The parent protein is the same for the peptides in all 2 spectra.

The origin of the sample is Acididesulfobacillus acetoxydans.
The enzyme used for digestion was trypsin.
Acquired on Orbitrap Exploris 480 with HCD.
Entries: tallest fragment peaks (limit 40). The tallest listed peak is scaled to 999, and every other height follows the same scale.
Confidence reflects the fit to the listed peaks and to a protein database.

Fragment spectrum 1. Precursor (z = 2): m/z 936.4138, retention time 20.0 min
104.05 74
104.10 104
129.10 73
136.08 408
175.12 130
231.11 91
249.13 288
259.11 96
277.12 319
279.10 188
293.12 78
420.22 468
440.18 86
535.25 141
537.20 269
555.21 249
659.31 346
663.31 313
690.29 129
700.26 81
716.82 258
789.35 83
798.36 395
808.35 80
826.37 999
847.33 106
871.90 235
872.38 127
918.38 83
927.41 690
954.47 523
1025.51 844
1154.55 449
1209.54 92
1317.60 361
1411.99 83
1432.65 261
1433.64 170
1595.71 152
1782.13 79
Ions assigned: 175.12: y1 | 420.22: y4 | 535.25: y5 | 663.31: y6 | 826.37: y7 | 954.47: y8 | 1025.51: y9 | 1154.55: y10 | 1317.60: y11 | 659.31: y11 2+ | 1432.65: y12 | 716.82: y12 2+ | 1595.71: y13 | 798.36: y13 2+ | 871.90: y14 2+ | 277.12: b2 | 440.18: b3 | 555.21: b4 | 847.33: b6 | 808.35: y7-H2O | 789.35: y13-H2O 2+ | 259.11: b2-H2O | 537.20: b4-H2O | 700.26: b5-H2O | 249.13: a2 | 927.41: p-H2O 2+ | 279.10: int(YD) | 136.08: imm Y
Match: EFYDYEAKYQDSASR
Estimated probability: 99%
Also possible: none close

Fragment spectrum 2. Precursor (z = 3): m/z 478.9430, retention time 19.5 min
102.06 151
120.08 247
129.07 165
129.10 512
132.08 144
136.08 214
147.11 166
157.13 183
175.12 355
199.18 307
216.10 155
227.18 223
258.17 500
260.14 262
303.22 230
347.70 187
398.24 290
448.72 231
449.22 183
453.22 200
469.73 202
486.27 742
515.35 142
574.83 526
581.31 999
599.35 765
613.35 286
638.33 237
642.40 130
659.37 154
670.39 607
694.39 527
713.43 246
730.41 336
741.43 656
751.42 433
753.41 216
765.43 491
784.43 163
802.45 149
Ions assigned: 147.11: y1 | 303.22: y2 | 581.31: y4 | 694.39: y5 | 347.70: y5 2+ | 765.43: y6 | 486.27: b4 | 599.35: b5 | 670.39: b6 | 741.43: b7 | 129.10: y1-H2O | 713.43: a7 | 102.06: imm E | 136.08: imm Y
Match: RSLELAAIYDRK
Estimated probability: 99%
Also possible: none close

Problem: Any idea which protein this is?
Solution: D-alanine--D-alanine ligase (ddl, A0A8S0VXI6).

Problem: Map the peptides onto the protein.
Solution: RSLELAAIYDRK (215-226), EFYDYEAKYQDSASR (261-275).

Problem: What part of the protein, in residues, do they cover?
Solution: 7% of the protein: 27 of 373 residues.